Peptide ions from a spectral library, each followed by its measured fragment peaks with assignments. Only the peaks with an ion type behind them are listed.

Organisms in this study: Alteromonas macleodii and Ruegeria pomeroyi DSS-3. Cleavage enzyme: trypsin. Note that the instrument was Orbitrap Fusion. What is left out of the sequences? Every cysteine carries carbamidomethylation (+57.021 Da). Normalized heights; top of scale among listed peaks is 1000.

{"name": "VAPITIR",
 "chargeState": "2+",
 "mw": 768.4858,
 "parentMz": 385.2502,
 "ions": [[157.108, 15, "y1-H2O"], [158.092, 90, "y1-NH3"], [169.097, 22, "internal AP"], [171.113, 168, "b2"], [175.119, 444, "y1"], [183.149, 625, "internal PI-CO"], [187.144, 111, "internal IT-CO"], [197.128, 17, "internal IT-H2O"], [211.144, 156, "internal PI"], [215.139, 91, "internal IT"], [268.165, 21, "b3"], [271.176, 53, "y2-NH3"], [288.202, 64, "y2"], [291.192, 50, "y5-H2O²⁺"], [294.181, 34, "internal PIT-H2O"], [300.197, 556, "y5²⁺"], [312.192, 88, "internal PIT"], [335.716, 14, "y6²⁺"], [371.240, 15, "y3-H2O"], [372.224, 64, "y3-NH3"], [389.250, 1000, "y3"], [484.325, 44, "y4-H2O"], [502.334, 660, "y4"], [581.379, 18, "y5-H2O"], [582.361, 48, "y5-NH3"], [599.387, 773, "y5"], [670.424, 73, "y6"]]}
Certainty: 0.99

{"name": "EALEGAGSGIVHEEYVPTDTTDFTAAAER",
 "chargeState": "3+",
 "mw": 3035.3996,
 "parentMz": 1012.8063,
 "ions": [[171.113, 67, "internal GI"], [173.092, 109, "a2"], [175.119, 100, "y1"], [183.076, 70, "b2-H2O"], [199.107, 77, "internal PT"], [201.087, 298, "b2"], [243.133, 97, "internal LE"], [296.124, 45, "internal PTD-H2O"], [296.160, 102, "b3-H2O"], [300.154, 84, "internal LEG"], [314.134, 124, "internal PTD"], [314.171, 96, "b3"], [375.199, 61, "y3"], [415.182, 49, "internal PTDT"], [446.233, 60, "y4"], [517.271, 83, "y5"], [559.213, 43, "internal HEEY"], [618.320, 130, "y6"], [631.254, 62, "internal PTDTTD"], [689.317, 56, "y13-H2O²⁺"], [698.321, 297, "y13²⁺"], [765.388, 278, "y7"], [880.414, 210, "y8"], [981.462, 158, "y9"], [1082.509, 214, "y10"], [1197.536, 191, "y11"], [1233.583, 62, "y23²⁺"], [1297.614, 62, "y25²⁺"], [1298.591, 216, "y12"], [1361.635, 53, "b14-H2O"], [1377.621, 87, "y13-H2O"], [1379.639, 97, "b14"], [1395.638, 1000, "y13"], [1494.702, 92, "y14"], [1524.698, 76, "b15-H2O"], [1542.708, 134, "b15"], [1623.773, 85, "b16-H2O"], [1641.776, 240, "b16"]]}
Certainty: 0.99

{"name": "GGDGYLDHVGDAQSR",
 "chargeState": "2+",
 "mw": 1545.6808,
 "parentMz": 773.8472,
 "ions": [[158.091, 63, "y1-NH3"], [175.119, 313, "y1"], [193.096, 79, "internal GY-CO"], [221.090, 74, "internal GY"], [230.076, 89, "b3"], [253.093, 157, "internal DH"], [262.148, 68, "y2"], [287.098, 152, "b4"], [352.159, 50, "internal DHV"], [390.207, 75, "y3"], [422.167, 361, "a5"], [432.153, 83, "b5-H2O"], [435.215, 168, "y8²⁺"], [450.161, 141, "b5"], [461.247, 809, "y4"], [492.728, 92, "y9²⁺"], [549.268, 88, "y10²⁺"], [576.274, 81, "y5"], [630.796, 69, "y11²⁺"], [633.294, 1000, "y6"], [659.309, 164, "y12²⁺"], [716.817, 72, "y13²⁺"], [732.363, 458, "y7"], [764.848, 189, "prec-H2O²⁺"], [787.332, 124, "a8"], [815.328, 264, "b8"], [852.381, 54, "y8-NH3"], [869.421, 690, "y8"], [886.403, 96, "a9"], [914.394, 164, "b9"], [971.408, 53, "b10"], [984.449, 551, "y9"], [1079.520, 55, "y10-H2O"], [1086.449, 86, "b11"], [1097.535, 281, "y10"]]}
Certainty: 0.99